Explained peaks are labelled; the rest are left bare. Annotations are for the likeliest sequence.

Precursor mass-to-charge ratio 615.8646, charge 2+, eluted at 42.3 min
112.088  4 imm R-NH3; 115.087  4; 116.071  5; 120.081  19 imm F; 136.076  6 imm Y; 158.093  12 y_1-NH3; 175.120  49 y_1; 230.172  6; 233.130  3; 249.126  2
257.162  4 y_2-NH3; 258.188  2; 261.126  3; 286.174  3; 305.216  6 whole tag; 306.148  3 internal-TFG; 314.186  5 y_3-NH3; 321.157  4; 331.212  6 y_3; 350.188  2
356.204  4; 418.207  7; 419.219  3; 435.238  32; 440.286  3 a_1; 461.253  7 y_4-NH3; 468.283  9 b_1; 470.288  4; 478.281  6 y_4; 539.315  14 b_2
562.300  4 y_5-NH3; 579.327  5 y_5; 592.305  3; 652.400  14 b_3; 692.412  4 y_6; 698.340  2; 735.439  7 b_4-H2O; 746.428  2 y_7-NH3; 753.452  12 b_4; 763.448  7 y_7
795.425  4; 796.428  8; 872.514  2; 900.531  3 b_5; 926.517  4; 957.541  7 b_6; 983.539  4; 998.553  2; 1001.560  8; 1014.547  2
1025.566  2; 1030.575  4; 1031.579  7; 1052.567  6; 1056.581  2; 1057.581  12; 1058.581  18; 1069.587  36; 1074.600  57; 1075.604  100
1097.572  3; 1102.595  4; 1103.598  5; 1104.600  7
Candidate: [TMTpro]-YALTFGVR
Confidence: 99%
Modifications: a TMTpro tag on the N-terminus
Precursor error: +4.3 ppm
Matched intensity: 36%
Bonds covered: 7 of 7
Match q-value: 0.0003
Protein match: Phospholipid-transporting ATPase IA (Atp8a1, P70704)
Residues whose order the peaks leave open: none

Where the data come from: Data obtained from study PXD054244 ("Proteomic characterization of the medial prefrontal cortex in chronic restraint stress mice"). Sample organism: Mus musculus. Sample details: material: medial prefrontal cortex. Protein digestion was performed with trypsin. Source instrument: Orbitrap Fusion Lumos.